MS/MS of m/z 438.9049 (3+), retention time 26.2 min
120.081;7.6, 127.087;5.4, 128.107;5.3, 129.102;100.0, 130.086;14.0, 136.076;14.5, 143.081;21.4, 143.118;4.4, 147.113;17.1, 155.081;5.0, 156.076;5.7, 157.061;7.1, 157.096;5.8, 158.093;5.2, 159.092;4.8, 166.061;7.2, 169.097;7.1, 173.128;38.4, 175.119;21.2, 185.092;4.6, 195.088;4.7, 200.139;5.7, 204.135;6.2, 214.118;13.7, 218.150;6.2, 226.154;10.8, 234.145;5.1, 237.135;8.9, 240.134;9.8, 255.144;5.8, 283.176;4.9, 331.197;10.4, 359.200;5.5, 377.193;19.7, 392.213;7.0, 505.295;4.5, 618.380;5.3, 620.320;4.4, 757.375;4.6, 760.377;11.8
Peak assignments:
mz,ion
129.102,y1-H2O
143.081,b2
147.113,y1
130.086,y1-NH3
214.118,b3
760.377,y8
218.150,y2
200.139,y2-H2O
First choice: AAAAAAKAEAEAAAK
Est. probability: 90%
PTMs: none; Formula: C55H95N17O20; Monoisotopic mass: 1313.6939 Da; Precursor error: -0.8 ppm; Cleavages seen: 5 of 14; Observed mass: 1313.693 Da

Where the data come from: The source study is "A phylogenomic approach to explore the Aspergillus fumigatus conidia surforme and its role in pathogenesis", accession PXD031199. Experimental condition: material: conidial surface peptides (trypsin shaving); medium: potato dextrose agar. Peptides were generated by digestion with trypsin. Mass spectrometer: Q Exactive HF.